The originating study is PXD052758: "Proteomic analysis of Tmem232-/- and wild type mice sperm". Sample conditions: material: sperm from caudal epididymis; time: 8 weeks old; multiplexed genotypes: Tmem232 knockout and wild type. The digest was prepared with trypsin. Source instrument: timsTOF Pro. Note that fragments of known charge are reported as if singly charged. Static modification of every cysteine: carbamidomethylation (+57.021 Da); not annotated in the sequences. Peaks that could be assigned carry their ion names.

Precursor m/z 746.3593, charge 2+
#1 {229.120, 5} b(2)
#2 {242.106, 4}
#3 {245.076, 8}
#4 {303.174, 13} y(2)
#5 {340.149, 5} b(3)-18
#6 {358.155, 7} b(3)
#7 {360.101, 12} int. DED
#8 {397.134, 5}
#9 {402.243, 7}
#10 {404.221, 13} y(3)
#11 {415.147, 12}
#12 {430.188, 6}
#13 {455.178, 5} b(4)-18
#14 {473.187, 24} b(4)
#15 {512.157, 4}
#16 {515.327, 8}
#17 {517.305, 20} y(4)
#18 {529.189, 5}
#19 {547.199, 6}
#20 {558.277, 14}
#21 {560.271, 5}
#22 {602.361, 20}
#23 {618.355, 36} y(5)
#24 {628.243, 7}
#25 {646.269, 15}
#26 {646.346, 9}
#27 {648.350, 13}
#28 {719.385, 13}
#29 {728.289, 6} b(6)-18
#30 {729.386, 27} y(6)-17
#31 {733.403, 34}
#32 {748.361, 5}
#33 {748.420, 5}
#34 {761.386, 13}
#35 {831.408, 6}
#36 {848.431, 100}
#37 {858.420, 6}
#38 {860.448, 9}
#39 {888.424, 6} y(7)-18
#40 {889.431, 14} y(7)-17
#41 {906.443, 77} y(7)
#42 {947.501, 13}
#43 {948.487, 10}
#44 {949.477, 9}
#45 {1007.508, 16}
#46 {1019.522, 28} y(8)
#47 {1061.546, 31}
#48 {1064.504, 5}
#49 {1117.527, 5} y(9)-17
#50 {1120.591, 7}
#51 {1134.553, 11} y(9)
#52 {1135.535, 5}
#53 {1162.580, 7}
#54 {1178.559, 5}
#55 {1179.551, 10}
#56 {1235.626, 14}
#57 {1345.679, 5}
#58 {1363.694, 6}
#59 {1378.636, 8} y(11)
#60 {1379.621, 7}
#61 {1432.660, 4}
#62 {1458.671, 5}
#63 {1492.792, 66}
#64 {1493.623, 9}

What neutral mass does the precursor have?
1490.704 Da, found by subtracting 1.00728 from the m/z and multiplying the difference by 2.

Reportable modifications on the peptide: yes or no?
No reportable modification.

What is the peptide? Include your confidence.
  LDEDLCQTLTQR (confidence 0.99)

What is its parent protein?
Speriolin (Spatc1, Q148B6), residues 381 to 392.